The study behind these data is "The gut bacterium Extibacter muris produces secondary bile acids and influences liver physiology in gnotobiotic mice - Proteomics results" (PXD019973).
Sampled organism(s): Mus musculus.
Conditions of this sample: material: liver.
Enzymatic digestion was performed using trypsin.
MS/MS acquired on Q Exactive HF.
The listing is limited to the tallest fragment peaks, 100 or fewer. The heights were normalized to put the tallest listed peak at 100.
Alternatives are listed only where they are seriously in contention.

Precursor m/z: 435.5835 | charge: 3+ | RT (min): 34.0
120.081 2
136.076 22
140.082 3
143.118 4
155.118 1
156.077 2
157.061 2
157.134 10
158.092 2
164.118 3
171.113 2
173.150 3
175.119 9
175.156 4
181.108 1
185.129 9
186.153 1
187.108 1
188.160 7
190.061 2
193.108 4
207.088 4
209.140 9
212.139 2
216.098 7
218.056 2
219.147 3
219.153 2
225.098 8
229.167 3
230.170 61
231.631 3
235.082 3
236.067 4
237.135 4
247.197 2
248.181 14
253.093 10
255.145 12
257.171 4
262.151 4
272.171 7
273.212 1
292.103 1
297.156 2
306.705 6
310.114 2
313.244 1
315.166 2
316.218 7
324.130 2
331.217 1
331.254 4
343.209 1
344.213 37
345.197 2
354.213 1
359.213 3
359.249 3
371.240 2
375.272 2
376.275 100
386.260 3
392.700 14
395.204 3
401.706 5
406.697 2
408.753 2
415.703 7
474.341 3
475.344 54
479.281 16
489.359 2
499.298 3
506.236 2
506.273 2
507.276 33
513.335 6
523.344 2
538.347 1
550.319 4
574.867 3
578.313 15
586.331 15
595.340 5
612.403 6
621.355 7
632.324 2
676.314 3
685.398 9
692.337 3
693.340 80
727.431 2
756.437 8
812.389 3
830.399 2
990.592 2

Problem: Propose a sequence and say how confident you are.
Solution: [TMT6plex]-NYADHVK[TMT6plex] (confident)

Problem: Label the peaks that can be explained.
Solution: 376.275 y1; 693.340 b4; 230.170 tag ion; 475.344 y2; 344.213 b1; 507.276 b2; 136.076 immonium Y; 479.281 a2; 578.313 b3; 253.093 int DH; 209.140 int HV-28; 225.098 int DH-28; 415.703 b5^2; 316.218 a1; 612.403 y3; 306.705 y3^2; 550.319 a3; 237.135 int HV; 676.314 b4-17; 812.389 b5-18; 359.249 y1-17; 727.431 y4; 406.697 b5-18^2; 324.130 int ADH; 830.399 b5

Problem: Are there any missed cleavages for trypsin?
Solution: None present.

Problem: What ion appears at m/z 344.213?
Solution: Peak m/z 344.213 -> b1: the first residue (N), charge 1+.